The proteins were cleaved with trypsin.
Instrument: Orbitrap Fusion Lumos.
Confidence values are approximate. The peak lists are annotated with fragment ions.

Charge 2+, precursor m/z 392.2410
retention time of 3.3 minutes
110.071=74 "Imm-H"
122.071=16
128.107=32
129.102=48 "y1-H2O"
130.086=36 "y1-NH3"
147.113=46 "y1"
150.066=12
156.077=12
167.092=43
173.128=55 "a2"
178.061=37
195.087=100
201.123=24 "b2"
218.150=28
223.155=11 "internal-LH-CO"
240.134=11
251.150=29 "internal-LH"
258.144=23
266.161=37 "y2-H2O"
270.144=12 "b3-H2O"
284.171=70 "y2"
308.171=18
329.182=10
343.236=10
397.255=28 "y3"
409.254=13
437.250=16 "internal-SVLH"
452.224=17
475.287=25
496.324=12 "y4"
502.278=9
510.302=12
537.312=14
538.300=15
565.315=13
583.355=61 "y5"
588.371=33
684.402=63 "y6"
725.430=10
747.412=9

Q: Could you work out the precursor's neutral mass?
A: A neutral mass of 782.467 Da follows from (m/z − 1.00728) × 2.

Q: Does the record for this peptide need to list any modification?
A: No, none to report.

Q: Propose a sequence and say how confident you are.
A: VTSVLHK (almost certain, 99%)

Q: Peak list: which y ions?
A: y1, y2, y3, y4, y5 and y6.